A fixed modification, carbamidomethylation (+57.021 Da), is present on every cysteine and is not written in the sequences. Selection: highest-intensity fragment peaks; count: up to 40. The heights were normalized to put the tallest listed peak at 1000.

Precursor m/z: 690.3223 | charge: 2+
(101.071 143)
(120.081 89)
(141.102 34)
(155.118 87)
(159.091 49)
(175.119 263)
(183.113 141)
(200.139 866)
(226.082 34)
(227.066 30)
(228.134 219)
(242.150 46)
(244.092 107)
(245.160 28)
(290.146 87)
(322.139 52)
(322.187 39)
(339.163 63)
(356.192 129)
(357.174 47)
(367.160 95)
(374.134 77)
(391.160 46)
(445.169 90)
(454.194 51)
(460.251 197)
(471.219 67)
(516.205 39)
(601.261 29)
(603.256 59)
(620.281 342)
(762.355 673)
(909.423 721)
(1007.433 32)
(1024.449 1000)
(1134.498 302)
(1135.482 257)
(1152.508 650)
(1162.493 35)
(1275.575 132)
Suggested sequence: NLQDFAACGIDR
Estimated probability: 0.99
Modified residues: only the fixed ones; Theoretical neutral mass: 1378.6299 Da; Intensity explained: 87%; Cleavages seen: 8 of 11; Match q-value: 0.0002; Precursor neutral mass: 1378.630 Da
Fragment ions:
(101.071 143) immonium Q
(120.081 89) immonium F
(141.102 34) ?
(155.118 87) ?
(159.091 49) ?
(175.119 263) y1
(183.113 141) ?
(200.139 866) a2
(226.082 34) ?
(227.066 30) ?
(228.134 219) b2
(242.150 46) int(LQ)
(244.092 107) int(QD)
(245.160 28) ?
(290.146 87) y2
(322.139 52) ?
(322.187 39) ?
(339.163 63) b3-NH3
(356.192 129) b3
(357.174 47) int(LQD)
(367.160 95) ?
(374.134 77) ?
(391.160 46) int(QDF)
(445.169 90) ?
(454.194 51) b4-NH3
(460.251 197) y4
(471.219 67) b4
(516.205 39) ?
(601.261 29) b5-NH3
(603.256 59) y5-NH3
(620.281 342) y5
(762.355 673) y7
(909.423 721) y8
(1007.433 32) ?
(1024.449 1000) y9
(1134.498 302) y10-H2O
(1135.482 257) y10-NH3
(1152.508 650) y10
(1162.493 35) ?
(1275.575 132) ?

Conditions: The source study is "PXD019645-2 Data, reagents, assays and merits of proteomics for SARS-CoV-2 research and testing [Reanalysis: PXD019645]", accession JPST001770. Cleavage enzyme: trypsin. Instrument for these spectra: Orbitrap Fusion Lumos.